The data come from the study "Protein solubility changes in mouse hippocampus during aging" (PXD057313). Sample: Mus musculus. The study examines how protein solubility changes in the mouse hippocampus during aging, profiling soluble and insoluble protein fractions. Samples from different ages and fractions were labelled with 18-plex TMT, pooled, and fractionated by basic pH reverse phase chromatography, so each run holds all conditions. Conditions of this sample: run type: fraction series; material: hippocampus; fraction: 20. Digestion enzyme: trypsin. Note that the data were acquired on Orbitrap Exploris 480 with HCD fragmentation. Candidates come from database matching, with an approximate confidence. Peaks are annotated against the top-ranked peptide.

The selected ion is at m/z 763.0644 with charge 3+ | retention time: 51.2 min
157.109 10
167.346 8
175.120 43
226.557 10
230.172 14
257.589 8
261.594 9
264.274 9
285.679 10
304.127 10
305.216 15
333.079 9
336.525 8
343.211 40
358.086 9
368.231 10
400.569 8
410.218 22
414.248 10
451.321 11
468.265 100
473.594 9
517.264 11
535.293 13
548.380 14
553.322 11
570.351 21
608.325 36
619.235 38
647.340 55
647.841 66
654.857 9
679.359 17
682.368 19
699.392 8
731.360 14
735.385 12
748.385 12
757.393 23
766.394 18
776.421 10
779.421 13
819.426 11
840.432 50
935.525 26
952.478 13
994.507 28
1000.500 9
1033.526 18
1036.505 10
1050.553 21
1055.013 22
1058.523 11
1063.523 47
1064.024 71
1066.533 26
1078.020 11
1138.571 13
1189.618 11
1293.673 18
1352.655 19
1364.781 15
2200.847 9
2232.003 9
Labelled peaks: y_1 175.120 | y_3 343.211 | y_5 570.351 | y_5++ 285.679 | y_6 699.392 | y_8 935.525 | y_8++ 468.265 | y_9 1050.553 | y_12 1293.673 | y_12++ 647.340 | y_16++ 840.432 | b_3 608.325 | b_4 679.359 | b_5 766.394 | b_7 994.507 | b_9 1138.571 | b_11 1352.655 | y_1-H2O 157.109 | y_5-NH3 553.322 | y_6-NH3 682.368 | y_7-NH3 819.426 | y_7-NH3++ 410.218 | y_9-NH3 1033.526 | y_9-NH3++ 517.264 | y_11-NH3 1189.618 | b_5-H2O 748.385 | b_8-H2O 1063.523 | precursor-NH3+++ 757.393 | whole tag 305.216 | y_12++ isotope 647.841
Hits:
- [TMTpro]-STDASLDSGVDVHEARPAR	0.99
Elemental formula: C88[13C]7H156N28[15N]2O35 | Theoretical neutral mass: 2286.1525 Da | Share of listed intensity explained: 63% | Bond coverage: 11 of 18 | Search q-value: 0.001 | Protein's organism: Mus musculus | Measured neutral mass: 2286.171 Da | Residues the ladder does not order: S1-D3, L6-D7, S8-G9, V12-H13, A15-R16, P17-A18